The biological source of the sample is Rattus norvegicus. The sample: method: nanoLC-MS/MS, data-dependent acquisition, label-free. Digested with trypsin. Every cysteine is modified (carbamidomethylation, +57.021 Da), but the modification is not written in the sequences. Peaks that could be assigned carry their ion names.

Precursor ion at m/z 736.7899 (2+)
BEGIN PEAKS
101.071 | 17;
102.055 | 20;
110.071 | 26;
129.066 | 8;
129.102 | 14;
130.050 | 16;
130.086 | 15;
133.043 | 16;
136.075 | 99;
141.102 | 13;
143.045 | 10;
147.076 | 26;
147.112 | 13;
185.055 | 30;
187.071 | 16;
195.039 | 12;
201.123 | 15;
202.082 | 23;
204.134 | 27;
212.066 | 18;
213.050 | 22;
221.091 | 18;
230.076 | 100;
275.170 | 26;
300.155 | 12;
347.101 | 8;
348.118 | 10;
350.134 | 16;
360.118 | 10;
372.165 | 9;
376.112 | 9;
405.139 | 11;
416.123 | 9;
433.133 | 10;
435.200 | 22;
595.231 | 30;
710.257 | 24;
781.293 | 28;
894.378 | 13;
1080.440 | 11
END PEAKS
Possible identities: unassigned
Precursor neutral mass: 1471.565 Da